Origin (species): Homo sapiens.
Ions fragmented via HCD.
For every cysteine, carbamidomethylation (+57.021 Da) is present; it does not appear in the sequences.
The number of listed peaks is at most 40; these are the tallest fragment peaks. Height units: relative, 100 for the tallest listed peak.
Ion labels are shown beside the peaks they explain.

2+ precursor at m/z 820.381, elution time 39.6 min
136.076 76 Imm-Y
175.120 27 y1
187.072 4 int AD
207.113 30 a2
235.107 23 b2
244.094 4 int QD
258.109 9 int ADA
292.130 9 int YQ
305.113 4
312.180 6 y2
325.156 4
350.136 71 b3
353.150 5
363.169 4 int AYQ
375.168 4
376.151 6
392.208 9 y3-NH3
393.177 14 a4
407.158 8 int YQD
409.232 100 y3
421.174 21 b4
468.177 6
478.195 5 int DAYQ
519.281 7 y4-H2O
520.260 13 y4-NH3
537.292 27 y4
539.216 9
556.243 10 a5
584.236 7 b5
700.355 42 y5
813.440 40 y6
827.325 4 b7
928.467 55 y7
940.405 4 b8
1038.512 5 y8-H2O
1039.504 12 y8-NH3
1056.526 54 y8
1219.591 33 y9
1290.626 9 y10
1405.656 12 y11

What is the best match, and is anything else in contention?
YADAYQDLYQPHR
Estimated probability: 0.99

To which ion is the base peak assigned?
The ion y3 gives the peak at m/z 409.232; it corresponds to the last 3 residues (PHR), charge 1+.

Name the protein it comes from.
Voltage-dependent L-type calcium channel subunit beta-3 (CACNB3, P54284), residues 429 to 441.